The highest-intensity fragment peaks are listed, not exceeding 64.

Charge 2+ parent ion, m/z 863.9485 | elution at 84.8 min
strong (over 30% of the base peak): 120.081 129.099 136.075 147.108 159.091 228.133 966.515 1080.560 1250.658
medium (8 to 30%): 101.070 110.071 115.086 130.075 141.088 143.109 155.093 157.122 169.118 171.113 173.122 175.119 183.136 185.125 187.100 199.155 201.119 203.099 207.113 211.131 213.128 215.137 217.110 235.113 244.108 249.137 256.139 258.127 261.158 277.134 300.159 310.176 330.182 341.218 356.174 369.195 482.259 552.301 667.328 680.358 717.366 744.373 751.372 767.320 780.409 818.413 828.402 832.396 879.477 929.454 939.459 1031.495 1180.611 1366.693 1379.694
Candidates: {"FSLEGLNSVLDELYK": "firm"}
Modified residues: none; Chemical formula: C79H123N17O26; Mass error: -0.0 ppm; Backbone bonds with an ion: 9 of 14
Peak assignments: 310.176 y2 | 552.301 y4 | 667.328 y5 | 780.409 y6 | 879.477 y7 | 966.515 y8 | 1080.560 y9 | 1250.658 y11 | 1379.694 y12 | 330.182 b3-H2O | 207.113 a2 | 120.081 Imm-F | 136.075 Imm-Y

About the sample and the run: Digested with trypsin.